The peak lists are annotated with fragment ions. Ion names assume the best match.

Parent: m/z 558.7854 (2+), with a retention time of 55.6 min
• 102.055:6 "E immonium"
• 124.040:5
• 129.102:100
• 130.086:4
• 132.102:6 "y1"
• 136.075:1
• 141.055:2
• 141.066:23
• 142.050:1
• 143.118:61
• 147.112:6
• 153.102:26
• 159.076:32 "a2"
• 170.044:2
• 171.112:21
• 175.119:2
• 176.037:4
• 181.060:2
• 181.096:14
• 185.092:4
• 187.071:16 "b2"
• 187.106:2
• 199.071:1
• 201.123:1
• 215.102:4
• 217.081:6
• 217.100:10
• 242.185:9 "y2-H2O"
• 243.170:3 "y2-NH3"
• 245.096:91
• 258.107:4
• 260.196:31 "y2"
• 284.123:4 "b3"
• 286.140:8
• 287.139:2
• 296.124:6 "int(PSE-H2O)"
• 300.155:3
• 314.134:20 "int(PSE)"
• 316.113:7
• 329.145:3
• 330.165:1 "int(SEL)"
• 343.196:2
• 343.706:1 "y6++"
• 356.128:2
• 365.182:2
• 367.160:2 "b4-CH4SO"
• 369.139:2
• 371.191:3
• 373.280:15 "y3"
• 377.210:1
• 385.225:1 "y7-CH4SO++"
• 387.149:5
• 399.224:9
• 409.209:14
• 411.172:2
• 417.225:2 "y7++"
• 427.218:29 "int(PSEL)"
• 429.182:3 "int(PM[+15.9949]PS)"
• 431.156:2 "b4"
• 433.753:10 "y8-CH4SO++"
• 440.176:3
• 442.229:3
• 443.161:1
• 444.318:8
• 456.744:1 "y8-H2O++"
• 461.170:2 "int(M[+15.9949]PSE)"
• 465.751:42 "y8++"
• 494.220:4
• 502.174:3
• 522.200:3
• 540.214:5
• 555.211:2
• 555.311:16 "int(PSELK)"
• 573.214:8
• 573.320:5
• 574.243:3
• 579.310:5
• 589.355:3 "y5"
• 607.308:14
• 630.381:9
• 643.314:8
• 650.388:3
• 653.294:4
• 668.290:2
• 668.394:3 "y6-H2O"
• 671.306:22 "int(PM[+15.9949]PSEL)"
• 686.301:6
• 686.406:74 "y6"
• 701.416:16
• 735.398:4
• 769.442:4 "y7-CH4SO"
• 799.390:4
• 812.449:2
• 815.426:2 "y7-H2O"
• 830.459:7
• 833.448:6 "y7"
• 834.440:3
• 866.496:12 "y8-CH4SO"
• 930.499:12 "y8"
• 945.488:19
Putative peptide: GEPM[+15.9949]PSELKL
Match confidence: 99%
Mods: oxidation on M4; Calculated mass: 1115.5533 Da; Precursor error: +2.7 ppm; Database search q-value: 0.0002; Source protein: Glyoxylate reductase/hydroxypyruvate reductase (GRHPR, Q9UBQ7); Residues: 319-328; Order not fixed by the main ion series: G1-E2, S6-E7
Looks chimeric with: AVDEAADALLK, charge 2, m/z 558.30; its peaks: y1 147.11, b2 171.11, b3 286.14, y4 444.32, y6 630.38, y7 701.42, y8 830.46, y9 945.49

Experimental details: The sample derives from Homo sapiens. Sample conditions: strain: VCaP; material: prostate cancer cell line. Proteins were proteolysed with trypsin. Fragment spectra were generated by HCD and measured on Q Exactive Plus.